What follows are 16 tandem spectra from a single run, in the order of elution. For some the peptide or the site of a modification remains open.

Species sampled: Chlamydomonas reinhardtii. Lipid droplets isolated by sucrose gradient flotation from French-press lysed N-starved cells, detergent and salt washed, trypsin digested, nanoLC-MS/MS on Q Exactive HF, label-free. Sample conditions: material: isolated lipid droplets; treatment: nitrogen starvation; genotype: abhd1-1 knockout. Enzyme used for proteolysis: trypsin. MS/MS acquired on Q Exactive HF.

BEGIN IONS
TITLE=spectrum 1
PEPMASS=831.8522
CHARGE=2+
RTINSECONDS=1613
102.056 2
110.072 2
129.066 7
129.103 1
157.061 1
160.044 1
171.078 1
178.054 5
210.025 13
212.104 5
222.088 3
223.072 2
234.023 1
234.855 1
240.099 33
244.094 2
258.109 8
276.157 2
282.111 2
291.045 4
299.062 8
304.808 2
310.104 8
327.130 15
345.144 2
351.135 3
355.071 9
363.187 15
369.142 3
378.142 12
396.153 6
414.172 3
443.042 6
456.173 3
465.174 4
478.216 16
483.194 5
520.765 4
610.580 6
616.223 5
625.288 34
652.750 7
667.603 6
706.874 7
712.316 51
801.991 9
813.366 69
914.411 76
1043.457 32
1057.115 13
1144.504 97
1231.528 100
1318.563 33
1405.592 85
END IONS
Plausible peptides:
1. EQSSSTETTSFDSEK [near certain]
PTMs: none | From protein: Cyanobacterial aminoacyl-tRNA synthetase CAAD domain-containing protein (CHLRE_05g233950v5, A0A2K3DRS1) | Precursor neutral mass: 1661.690 Da
Fragment matches: {"276.157": "y2", "363.187": "y3", "478.216": "y4", "625.288": "y5", "712.316": "y6", "813.366": "y7", "914.411": "y8", "1043.457": "y9", "1144.504": "y10", "1231.528": "y11", "1318.563": "y12", "1405.592": "y13", "258.109": "b2", "345.144": "b3", "129.103": "y1-H2O", "240.099": "b2-H2O", "327.130": "b3-H2O", "102.056": "a1"}

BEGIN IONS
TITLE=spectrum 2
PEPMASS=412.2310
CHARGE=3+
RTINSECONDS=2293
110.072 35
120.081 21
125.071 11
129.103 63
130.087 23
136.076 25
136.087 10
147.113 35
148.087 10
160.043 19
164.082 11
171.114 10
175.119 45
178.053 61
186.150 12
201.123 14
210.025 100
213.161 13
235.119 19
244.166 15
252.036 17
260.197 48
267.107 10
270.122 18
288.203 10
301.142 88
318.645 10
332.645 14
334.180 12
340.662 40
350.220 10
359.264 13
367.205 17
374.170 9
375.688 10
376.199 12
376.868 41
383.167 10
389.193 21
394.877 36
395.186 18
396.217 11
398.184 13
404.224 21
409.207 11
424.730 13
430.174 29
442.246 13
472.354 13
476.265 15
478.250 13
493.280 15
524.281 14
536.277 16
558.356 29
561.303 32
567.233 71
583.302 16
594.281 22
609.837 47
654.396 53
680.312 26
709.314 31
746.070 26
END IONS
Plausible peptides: no reliable match
Precursor neutral mass: 1233.671 Da

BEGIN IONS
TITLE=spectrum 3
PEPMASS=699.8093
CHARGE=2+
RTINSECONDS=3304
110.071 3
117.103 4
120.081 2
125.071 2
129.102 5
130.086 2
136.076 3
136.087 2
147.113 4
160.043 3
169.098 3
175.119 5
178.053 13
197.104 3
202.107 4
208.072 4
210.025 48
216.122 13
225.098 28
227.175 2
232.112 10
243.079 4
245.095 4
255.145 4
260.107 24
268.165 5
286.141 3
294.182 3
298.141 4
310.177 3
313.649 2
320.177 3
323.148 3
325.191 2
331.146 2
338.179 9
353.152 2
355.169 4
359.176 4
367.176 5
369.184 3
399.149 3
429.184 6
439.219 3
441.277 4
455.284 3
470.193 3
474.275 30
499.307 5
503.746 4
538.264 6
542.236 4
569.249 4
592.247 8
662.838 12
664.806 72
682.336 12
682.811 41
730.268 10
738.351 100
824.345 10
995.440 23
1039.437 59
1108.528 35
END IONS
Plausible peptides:
1. VC(+57.02)VADDPAMEYK at M+1 [near certain]
PTMs: carbamidomethylation on C2 | From protein: PPM-type phosphatase domain-containing protein (CHLRE_04g212300v5, A0A2K3DTX8) | Precursor neutral mass: 1397.604 Da (M+1 peak)
Fragment matches: {"147.113": "y1", "310.177": "y2", "439.219": "y3", "738.351": "y6", "1039.437": "y9", "260.107": "b2", "359.176": "b3", "129.102": "y1-H2O", "130.086": "y1-NH3", "232.112": "a2", "286.141": "internal VAD", "331.146": "internal C(+57.02)VA", "399.149": "internal ADDP", "429.184": "internal PAME", "592.247": "internal PAMEY", "136.076": "Imm-Y"}

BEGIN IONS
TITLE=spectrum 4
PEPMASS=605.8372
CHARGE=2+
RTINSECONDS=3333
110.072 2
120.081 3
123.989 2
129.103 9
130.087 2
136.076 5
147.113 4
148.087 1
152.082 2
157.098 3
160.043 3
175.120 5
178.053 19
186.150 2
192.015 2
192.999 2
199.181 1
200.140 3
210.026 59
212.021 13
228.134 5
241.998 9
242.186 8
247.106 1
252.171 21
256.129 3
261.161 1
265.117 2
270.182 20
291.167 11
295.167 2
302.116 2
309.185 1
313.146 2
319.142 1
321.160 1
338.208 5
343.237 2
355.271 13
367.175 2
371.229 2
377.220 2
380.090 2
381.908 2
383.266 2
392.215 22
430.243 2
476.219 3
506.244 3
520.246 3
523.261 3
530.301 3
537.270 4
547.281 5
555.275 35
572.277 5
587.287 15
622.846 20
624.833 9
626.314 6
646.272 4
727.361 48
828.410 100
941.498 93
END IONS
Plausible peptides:
1. K(+27.99)ILTTAYTGSK [very likely]
PTMs: formylation on K1 | From protein: Uncharacterized protein (CHLRE_09g398700v5, A0A2K3DCZ6) | Precursor neutral mass: 1209.660 Da
Fragment matches: {"147.113": "y1", "291.167": "y3", "392.215": "y4", "555.275": "y5", "626.314": "y6", "727.361": "y7", "828.410": "y8", "941.498": "y9", "270.182": "b2", "383.266": "b3", "130.087": "y1-NH3", "537.270": "y5-H2O", "252.171": "b2-H2O", "129.103": "a1", "242.186": "a2", "355.271": "a3", "247.106": "internal YT-H2O", "265.117": "internal YT", "136.076": "Imm-Y"}

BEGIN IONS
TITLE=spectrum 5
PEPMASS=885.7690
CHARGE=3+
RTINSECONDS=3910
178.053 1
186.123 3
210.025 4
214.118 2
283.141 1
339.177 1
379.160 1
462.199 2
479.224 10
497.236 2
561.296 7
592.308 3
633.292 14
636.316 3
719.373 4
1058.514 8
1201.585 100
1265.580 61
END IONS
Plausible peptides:
1. NVSFKPLSNTNSVPSTNM(+15.99)ASPTTSR at M+2 [toss-up]
Precursor neutral mass: 2654.285 Da (M+2 peak)
Fragment matches: {"561.296": "y5", "719.373": "y7", "1265.580": "y12", "633.292": "y12++", "214.118": "b2", "1201.585": "y12-CH4SO", "283.141": "b3-H2O", "636.316": "b12-H2O++", "186.123": "a2"}

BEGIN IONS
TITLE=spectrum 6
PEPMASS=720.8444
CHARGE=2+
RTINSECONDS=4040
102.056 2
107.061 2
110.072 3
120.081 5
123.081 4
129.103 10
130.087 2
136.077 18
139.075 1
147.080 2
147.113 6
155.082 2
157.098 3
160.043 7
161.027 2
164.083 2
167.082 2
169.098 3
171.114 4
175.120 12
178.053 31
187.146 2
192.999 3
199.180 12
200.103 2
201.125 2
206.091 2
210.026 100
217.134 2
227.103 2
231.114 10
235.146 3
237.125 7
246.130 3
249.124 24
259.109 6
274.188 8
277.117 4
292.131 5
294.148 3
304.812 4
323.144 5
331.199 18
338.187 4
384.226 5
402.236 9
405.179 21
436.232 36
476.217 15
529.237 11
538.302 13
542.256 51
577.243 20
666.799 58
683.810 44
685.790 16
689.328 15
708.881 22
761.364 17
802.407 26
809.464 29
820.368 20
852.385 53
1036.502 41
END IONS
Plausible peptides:
1. (+42.01)-AYQAIYFHEEK [very likely]
PTMs: acetylation on the N-terminus | From protein: Phospholipid/glycerol acyltransferase domain-containing protein (CHLRE_05g248150v5, A0A2K3DS05) | Precursor neutral mass: 1439.674 Da
Fragment matches: {"147.113": "y1", "542.256": "y4", "689.328": "y5", "852.385": "y6", "277.117": "b2", "405.179": "b3", "476.217": "b4", "1036.502": "b8", "129.103": "y1-H2O", "130.087": "y1-NH3", "259.109": "b2-H2O", "249.124": "a2", "577.243": "internal YFHE", "102.056": "Imm-E", "110.072": "Imm-H", "120.081": "Imm-F", "136.077": "Imm-Y"}

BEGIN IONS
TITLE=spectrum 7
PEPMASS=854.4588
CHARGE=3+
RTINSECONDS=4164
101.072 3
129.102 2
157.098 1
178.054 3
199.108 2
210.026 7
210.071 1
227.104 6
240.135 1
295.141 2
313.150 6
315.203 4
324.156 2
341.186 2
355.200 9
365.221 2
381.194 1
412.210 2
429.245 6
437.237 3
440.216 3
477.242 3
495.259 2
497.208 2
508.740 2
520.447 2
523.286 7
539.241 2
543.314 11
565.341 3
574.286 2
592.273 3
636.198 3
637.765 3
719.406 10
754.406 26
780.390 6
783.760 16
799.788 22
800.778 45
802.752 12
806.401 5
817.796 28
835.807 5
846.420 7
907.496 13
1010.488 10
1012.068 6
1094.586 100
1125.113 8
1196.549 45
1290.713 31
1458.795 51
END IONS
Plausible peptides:
1. SPQPEPLPEKPAPVPAATPEVNPAK [very likely]
PTMs: none | From protein: Reticulon-like protein (CHLRE_16g689087v5, A8JAH1) | Precursor neutral mass: 2560.355 Da
Fragment matches: {"315.203": "y3", "429.245": "y4", "754.406": "y7", "1094.586": "y11", "1290.713": "y13", "1458.795": "y15", "1012.068": "y20++", "1125.113": "y22++", "313.150": "b3", "539.241": "b5", "846.420": "b8", "129.102": "y1-H2O", "295.141": "b3-H2O", "157.098": "a2", "199.108": "internal TP", "227.104": "internal PE", "240.135": "internal PAA", "324.156": "internal PEP", "355.200": "internal PEK", "365.221": "internal PAPV", "437.237": "internal PEPL", "440.216": "internal PEVN", "523.286": "internal PEKPA", "101.072": "Imm-Q"}

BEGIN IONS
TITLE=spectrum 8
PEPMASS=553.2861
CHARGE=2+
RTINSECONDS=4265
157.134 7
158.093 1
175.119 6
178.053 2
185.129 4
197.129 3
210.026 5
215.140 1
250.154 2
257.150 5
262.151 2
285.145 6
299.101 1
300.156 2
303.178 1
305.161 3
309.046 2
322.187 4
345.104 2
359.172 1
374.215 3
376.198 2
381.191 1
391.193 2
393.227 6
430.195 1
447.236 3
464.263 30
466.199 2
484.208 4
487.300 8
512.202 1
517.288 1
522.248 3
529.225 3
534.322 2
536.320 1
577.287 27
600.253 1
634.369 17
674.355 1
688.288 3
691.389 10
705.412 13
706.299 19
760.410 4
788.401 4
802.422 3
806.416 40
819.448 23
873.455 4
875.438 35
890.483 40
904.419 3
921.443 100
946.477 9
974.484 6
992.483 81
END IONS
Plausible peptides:
1. LADS(+27.99)NIAAFR [very likely]
PTMs: formylation on S4 | From protein: Uncharacterized protein (CHLRE_09g405500v5, A0A2K3DF70) | Precursor neutral mass: 1104.558 Da
Fragment matches: {"175.119": "y1", "322.187": "y2", "393.227": "y3", "464.263": "y4", "691.389": "y6", "806.416": "y7", "921.443": "y8", "992.483": "y9", "185.129": "b2", "300.156": "b3", "529.225": "b5", "158.093": "y1-NH3", "305.161": "y2-NH3", "376.198": "y3-NH3", "447.236": "y4-NH3", "788.401": "y7-H2O", "904.419": "y8-NH3", "512.202": "b5-NH3", "157.134": "a2", "345.104": "internal DS(+27.99)N"}

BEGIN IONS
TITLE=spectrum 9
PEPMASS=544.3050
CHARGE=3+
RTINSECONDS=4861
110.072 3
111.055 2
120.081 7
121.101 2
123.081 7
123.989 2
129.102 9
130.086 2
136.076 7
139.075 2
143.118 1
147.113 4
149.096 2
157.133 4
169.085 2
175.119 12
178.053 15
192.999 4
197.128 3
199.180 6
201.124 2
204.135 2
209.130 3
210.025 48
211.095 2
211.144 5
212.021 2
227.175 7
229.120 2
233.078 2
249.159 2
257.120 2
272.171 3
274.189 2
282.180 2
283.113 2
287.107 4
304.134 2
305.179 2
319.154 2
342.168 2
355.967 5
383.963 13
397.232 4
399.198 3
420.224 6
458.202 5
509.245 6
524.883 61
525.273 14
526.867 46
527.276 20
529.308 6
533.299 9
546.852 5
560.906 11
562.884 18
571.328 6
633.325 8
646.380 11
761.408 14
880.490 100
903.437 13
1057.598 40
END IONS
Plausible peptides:
1. M(+15.99)GVGLVPAKDIISASR at M+1 [likely]
Precursor neutral mass: 1629.893 Da (M+1 peak)
Fragment matches: {"175.119": "y1", "420.224": "y4", "533.299": "y5", "646.380": "y6", "761.408": "y7", "1057.598": "y10", "529.308": "y10++", "304.134": "b3"}

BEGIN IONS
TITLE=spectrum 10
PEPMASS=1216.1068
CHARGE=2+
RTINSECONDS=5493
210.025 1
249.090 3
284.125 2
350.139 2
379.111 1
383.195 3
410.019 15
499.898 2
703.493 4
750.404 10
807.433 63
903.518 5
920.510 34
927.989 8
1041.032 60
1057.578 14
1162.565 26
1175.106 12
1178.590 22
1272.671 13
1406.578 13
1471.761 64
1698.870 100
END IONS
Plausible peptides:
1. TM(+15.99)TPEGVGGIAQTNHLGPYTLTR at M+1 [very likely]
PTMs: oxidation on M2 | From protein: Uncharacterized protein (CHLRE_16g685400v5, A8ISA5) | Precursor neutral mass: 2430.199 Da (M+1 peak)
Fragment matches: {"750.404": "y6", "807.433": "y7", "920.510": "y8", "1057.578": "y9", "1272.671": "y11", "1471.761": "y13", "1698.870": "y16", "927.989": "y18++", "1041.032": "y20++", "249.090": "b2", "350.139": "b3", "284.125": "internal PEG"}

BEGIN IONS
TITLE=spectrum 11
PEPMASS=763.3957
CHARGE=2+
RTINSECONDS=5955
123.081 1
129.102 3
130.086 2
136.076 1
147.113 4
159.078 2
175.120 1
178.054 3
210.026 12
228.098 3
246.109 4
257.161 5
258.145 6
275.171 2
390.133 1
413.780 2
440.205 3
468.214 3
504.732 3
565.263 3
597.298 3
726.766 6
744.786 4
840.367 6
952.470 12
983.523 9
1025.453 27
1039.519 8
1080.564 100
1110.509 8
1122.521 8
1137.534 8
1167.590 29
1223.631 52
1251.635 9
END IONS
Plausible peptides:
1. SASLSPPYAELIQK with a sodium ion in place of a proton (+21.982 Da); the site is not settled [very likely]
From protein: Betaine lipid synthase (BTA1, Q6DN05) | Precursor neutral mass: 1524.777 Da
Fragment matches: {"147.113": "y1", "275.171": "y2", "983.523": "y8", "1080.564": "y9", "1167.590": "y10", "159.078": "b2", "246.109": "b3", "1025.453": "b10", "1251.635": "b12", "129.102": "y1-H2O", "130.086": "y1-NH3", "257.161": "y2-H2O", "258.145": "y2-NH3", "228.098": "b3-H2O", "1223.631": "a12", "136.076": "Imm-Y"}

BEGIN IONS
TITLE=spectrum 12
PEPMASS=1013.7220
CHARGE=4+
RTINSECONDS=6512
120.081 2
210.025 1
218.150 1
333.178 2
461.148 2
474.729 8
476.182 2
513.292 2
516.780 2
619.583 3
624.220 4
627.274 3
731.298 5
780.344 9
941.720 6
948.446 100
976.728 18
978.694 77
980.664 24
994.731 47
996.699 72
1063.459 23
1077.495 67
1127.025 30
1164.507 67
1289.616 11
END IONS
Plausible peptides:
1. ALKEASEGEM(+15.99)KGVLAYTDEDVVSSDFVTDPASC(+57.02)TVDAK at M+1 [toss-up]
Precursor neutral mass: 4050.859 Da (M+1 peak)
Fragment matches: {"218.150": "y2", "333.178": "y3", "780.344": "y7", "948.446": "y9", "474.729": "y9++", "1063.459": "y10", "1164.507": "y11", "1077.495": "b20++", "1127.025": "b21++", "461.148": "internal TDED", "476.182": "internal C(+57.02)TVD", "120.081": "Imm-F"}

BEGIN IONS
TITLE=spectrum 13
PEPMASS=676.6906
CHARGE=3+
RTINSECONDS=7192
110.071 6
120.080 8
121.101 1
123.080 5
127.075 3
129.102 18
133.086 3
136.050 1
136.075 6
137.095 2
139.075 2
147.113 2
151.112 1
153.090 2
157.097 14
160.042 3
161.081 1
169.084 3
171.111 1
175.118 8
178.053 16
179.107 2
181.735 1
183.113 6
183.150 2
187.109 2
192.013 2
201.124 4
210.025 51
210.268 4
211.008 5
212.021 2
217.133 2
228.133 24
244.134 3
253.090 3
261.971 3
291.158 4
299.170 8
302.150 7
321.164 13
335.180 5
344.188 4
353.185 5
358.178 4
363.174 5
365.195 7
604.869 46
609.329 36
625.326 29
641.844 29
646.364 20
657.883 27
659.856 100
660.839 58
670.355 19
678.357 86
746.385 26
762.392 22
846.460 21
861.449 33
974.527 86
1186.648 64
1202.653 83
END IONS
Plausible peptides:
1. GVAAFTAAHDLLVH(+15.99)SALYR [likely]
Precursor neutral mass: 2027.050 Da
Fragment matches: {"175.118": "y1", "609.329": "y5", "762.392": "y6", "861.449": "y7", "974.527": "y8", "1202.653": "y10", "670.355": "y11++", "157.097": "b2", "228.133": "b3", "299.170": "b4", "161.081": "y2-NH3++", "129.102": "a2", "110.071": "Imm-H", "120.080": "Imm-F", "136.075": "Imm-Y"}

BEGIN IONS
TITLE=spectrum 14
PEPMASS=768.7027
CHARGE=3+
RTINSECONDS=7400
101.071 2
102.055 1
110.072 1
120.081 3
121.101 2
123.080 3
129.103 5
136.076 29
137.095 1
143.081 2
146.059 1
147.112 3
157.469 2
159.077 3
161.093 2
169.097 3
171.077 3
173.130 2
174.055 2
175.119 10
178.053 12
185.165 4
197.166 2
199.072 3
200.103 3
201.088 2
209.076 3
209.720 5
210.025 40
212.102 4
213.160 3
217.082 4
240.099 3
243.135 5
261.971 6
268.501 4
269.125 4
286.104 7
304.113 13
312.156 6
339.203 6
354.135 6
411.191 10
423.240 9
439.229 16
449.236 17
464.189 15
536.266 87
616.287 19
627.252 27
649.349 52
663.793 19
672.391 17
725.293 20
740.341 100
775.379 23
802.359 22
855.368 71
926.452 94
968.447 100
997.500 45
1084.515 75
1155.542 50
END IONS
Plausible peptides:
1. STDAQLDALYAASASW(+3.99)LSSSQK [very likely]
PTMs: oxidation to kynurenine on W16 | From protein: Uncharacterized protein (CHLRE_09g405500v5, A0A2K3DF70) | Precursor neutral mass: 2303.086 Da
Fragment matches: {"147.112": "y1", "449.236": "y4", "536.266": "y5", "649.349": "y6", "926.452": "y8", "997.500": "y9", "1084.515": "y10", "1155.542": "y11", "304.113": "b3", "616.287": "b6", "802.359": "b8", "129.103": "y1-H2O", "171.077": "b2-H2O", "286.104": "b3-H2O", "161.093": "a2", "143.081": "internal AA", "159.077": "internal AS", "199.072": "internal TD-H2O", "200.103": "internal AQ", "217.082": "internal TD", "101.071": "Imm-Q", "136.076": "Imm-Y"}

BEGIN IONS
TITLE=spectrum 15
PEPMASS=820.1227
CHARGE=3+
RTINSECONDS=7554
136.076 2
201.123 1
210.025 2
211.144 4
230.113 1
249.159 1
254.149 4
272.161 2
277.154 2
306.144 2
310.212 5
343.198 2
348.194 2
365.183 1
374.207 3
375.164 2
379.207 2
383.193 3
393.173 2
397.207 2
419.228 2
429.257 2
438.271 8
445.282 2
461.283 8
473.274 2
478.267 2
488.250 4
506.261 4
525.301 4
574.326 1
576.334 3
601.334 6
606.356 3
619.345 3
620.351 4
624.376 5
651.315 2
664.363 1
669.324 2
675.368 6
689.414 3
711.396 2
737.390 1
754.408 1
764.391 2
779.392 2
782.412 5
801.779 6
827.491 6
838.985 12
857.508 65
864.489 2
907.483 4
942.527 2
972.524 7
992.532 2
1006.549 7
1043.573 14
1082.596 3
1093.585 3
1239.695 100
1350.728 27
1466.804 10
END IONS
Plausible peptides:
1. LSAAYLYPLVQ(+0.98)PVADPALDKRR at M+1 [likely]
2. LSAAYLYPLVQPVADPALDKRR at M+2 [long shot]
Either deamidation, or the instrument picked a heavier isotope.
Precursor neutral mass: 2457.346 Da (M+1 peak)
Fragment matches (top candidate): {"201.123": "b2", "272.161": "b3", "343.198": "b4", "506.261": "b5", "619.345": "b6", "782.412": "b7", "675.368": "y12-NH3++", "254.149": "b3-H2O", "488.250": "b5-H2O", "601.334": "b6-H2O", "764.391": "b7-H2O", "478.267": "a5", "136.076": "Imm-Y", "620.351": "b6 13C"}

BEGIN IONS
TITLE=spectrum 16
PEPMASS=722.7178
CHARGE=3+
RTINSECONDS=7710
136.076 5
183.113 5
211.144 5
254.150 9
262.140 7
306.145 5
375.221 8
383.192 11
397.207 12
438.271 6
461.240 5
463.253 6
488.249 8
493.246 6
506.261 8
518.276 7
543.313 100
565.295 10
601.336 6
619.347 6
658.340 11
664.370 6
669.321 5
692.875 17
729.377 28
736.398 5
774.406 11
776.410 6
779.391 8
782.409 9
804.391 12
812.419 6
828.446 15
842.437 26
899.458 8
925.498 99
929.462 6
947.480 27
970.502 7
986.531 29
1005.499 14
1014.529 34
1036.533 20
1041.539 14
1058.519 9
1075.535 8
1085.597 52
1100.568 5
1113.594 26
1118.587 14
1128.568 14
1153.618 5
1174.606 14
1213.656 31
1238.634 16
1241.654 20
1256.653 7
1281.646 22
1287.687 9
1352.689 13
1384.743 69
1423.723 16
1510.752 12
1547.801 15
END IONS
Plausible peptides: not identified
Precursor neutral mass: 2165.132 Da